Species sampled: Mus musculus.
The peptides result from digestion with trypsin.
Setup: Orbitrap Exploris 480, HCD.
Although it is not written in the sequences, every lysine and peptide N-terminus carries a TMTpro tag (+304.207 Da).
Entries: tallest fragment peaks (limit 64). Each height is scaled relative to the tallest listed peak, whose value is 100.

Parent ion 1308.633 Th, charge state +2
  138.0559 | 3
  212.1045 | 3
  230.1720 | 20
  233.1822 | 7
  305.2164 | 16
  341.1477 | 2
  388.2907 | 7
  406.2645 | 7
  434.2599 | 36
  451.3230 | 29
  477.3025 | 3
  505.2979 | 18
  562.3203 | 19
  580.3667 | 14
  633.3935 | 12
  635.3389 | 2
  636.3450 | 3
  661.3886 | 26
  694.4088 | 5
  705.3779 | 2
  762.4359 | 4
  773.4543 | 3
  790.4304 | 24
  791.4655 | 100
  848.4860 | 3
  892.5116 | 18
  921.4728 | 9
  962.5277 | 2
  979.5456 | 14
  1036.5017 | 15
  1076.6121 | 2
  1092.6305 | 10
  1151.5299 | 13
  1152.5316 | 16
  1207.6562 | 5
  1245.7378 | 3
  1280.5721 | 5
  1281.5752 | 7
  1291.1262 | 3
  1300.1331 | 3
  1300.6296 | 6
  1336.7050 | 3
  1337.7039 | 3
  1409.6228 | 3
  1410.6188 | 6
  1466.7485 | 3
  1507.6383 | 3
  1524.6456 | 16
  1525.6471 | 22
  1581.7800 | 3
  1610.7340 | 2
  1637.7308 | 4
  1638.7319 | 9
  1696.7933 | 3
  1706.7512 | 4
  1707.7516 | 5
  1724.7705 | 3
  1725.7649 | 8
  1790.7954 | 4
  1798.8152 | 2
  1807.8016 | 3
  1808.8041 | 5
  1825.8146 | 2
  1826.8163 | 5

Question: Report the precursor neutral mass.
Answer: From (m/z − 1.00728) × 2 we get 2615.251 Da.

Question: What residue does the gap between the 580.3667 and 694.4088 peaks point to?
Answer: Difference 114.0421, in line with asparagine (N) (residue mass 114.0429).

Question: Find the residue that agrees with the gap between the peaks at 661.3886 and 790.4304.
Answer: For a gap of 129.0418, the match is glutamate (E), with residue mass 129.0426.

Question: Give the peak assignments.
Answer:
mz,ion
451.32,y1 +K
580.37,y2 +E
694.41,y3 +N
791.47,y4 +P
892.51,y5 +T
979.55,y6 +S
1092.63,y7 +L
1207.66,y8 +D
1336.71,y9 +E
434.26,b1 +E
505.30,b2 +A
562.32,b3 +G
661.39,b4 +V
790.43,b5 +E
921.47,b6 +M
1036.50,b7 +D
1151.53,b8 +D
1280.57,b9 +E
1409.62,b10 +E
1524.65,b11 +D
1637.73,b12 +L
1724.77,b13 +S
1825.81,b14 +T
773.45,y4-H2O
962.53,y6-NH3
1706.75,b13-H2O
1807.80,b14-H2O
406.26,a1
477.30,a2
633.39,a4
762.44,a5
1300.13,p-NH3²⁺
212.10,internal PN
341.15,internal PNE
305.22,tag ion
1152.53,b8 iso1
1281.58,b9 iso1
1300.63,p-NH3²⁺ iso1
1337.70,y9 iso1
1525.65,b11 iso1
1707.75,b13-H2O iso1
1808.80,b14-H2O iso1

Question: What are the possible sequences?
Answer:
  EAGVEMDDEEDLSTPNEK - 0.99

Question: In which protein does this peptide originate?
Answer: Aspartate--tRNA ligase, cytoplasmic (Dars1, Q922B2), residues 357 to 374.

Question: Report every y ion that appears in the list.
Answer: y1, y2, y3, y4, y5, y6, y7, y8 and y9.

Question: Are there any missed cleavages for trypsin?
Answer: No.

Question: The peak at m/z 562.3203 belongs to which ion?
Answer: The signal at m/z 562.3203 corresponds to b3, namely the first 3 residues (EAG), charge 1+.